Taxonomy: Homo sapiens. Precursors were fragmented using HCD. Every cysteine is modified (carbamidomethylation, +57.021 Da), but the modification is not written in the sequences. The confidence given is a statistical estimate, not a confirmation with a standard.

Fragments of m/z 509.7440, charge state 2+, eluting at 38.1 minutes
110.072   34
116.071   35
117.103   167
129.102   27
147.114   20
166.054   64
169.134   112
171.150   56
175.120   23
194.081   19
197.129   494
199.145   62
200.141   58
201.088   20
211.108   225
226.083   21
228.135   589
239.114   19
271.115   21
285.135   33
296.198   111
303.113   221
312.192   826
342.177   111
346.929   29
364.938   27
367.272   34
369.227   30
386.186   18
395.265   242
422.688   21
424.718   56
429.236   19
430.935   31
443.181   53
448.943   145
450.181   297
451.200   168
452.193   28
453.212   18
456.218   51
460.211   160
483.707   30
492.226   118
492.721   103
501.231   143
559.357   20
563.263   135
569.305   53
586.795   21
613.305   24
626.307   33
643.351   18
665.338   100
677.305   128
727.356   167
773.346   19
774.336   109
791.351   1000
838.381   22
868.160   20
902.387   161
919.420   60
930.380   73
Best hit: VQNNIFHM(ox) 99%
Precursor mass error: +3.2 ppm | Backbone bonds with an ion: 7 of 7 | From protein: Transmembrane emp24 domain-containing protein 6 (TMED6, Q8WW62) | Protein positions: 169-176 | Protein's organism: Homo sapiens | Order not fixed by the main ion series: none
Interpreted peaks: y1 166.054 | y2 303.113 | y3 450.181 | y4 563.263 | y5 677.305 | y6 791.351 | y7 919.420 | y7²⁺ 460.211 | b2 228.135 | b3 342.177 | b4 456.218 | b5 569.305 | y2-CH4SO 239.114 | y3-CH4SO 386.186 | y6-CH4SO 727.356 | y6-NH3 774.336 | y7-NH3 902.387 | b2-NH3 211.108 | a2 200.141 | precursor-NH3²⁺ 501.231 | int(FH) 285.135 | imm H 110.072